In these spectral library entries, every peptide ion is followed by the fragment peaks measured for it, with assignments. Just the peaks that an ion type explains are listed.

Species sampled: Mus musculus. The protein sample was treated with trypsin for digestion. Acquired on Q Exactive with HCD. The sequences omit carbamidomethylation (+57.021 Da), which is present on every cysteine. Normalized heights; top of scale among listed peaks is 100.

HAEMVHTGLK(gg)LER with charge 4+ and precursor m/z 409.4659
175.1189, 81 <y1+>
209.1032, 17 <b2+>
287.1335, 8 <y2-NH3+>
304.1602, 62 <y2+>
353.1595, 28 <b6++>
403.6841, 9 <b7++>
417.2443, 100 <y3+>
423.1899, 29 <b8-H2O++>
432.1945, 40 <b8++>
488.7375, 39 <b9++>
568.2567, 39 <b5+>
Match confidence: 0.99

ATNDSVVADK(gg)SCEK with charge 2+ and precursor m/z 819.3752
130.0858, 2 <y1-NH3+>
145.0968, 9 <a2+>
147.1127, 3 <y1+>
155.0814, 3 <b2-H2O+>
173.0916, 11 <b2+>
216.0965, 2 <int TN>
230.0767, 13 <int ND>
258.1437, 2 <y2-H2O+>
269.1236, 6 <b3-H2O+>
287.1350, 5 <b3+>
299.0988, 10 <int NDS-H2O>
302.1327, 2 <int DSV>
317.1082, 7 <int NDS>
331.1237, 10 <int TND>
384.1505, 5 <b4-H2O+>
402.1623, 19 <b4+>
416.1770, 3 <int NDSV>
436.1885, 11 <y3+>
471.1824, 11 <b5-H2O+>
472.1681, 3 <b5-NH3+>
489.1946, 13 <b5+>
523.2204, 21 <y4+>
560.2680, 3 <a6+>
570.2521, 17 <b6-H2O+>
588.2607, 12 <b6+>
669.3215, 3 <b7-H2O+>
670.3013, 2 <b7-NH3+>
687.3279, 2 <b7+>
733.3261, 2 <y12++>
765.3558, 25 <y5+>
775.3355, 2 <y13-NH3++>
783.8568, 3 <y13++>
810.3664, 3 <prec-H2O++>
880.3827, 32 <y6+>
933.4128, 3 <y7-H2O+>
951.4188, 77 <y7+>
1033.4703, 2 <y8-NH3+>
1050.4867, 100 <y8+>
1149.5533, 24 <y9+>
1236.5873, 25 <y10+>
1351.6179, 11 <y11+>
1448.6335, 2 <y12-NH3+>
1465.6614, 2 <y12+>
Match confidence: 0.99

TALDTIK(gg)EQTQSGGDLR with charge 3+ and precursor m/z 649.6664
145.0971, 100 <a2+>
173.0921, 88 <b2+>
175.1190, 16 <y1+>
201.1235, 4 <int LD-CO>
217.0818, 5 <int DT>
229.1185, 15 <int LD>
230.1136, 4 <int QT>
286.1773, 11 <b3+>
288.2031, 100 <y2+>
312.1545, 17 <int LDT-H2O>
330.1653, 15 <int LDT>
356.2300, 3 <int IK(gg)>
357.6812, 4 <y7-H2O++>
372.1888, 14 <int K(gg)E>
401.2019, 11 <b4+>
460.2503, 9 <y4+>
484.2412, 10 <b5-H2O+>
500.2444, 14 <y5-NH3+>
502.2506, 5 <b5+>
517.2725, 32 <y5+>
597.3227, 3 <b6-H2O+>
601.2972, 9 <int K(gg)EQT>
604.3049, 85 <y6+>
657.8232, 9 <y11-H2O++>
658.3198, 12 <y11-NH3++>
666.8269, 32 <y11++>
723.3689, 16 <y12++>
732.3627, 31 <y7+>
773.8954, 9 <y13++>
816.3842, 3 <y8-NH3+>
822.3995, 8 <y14-H2O++>
831.4037, 11 <y14++>
833.4111, 49 <y8+>
878.9411, 4 <y15-H2O++>
944.4495, 8 <y9-NH3+>
961.4708, 32 <y9+>
1072.5017, 8 <y10-H2O+>
1073.4811, 8 <y10-NH3+>
1090.5143, 47 <y10+>
1332.6508, 20 <y11+>
Match confidence: 0.99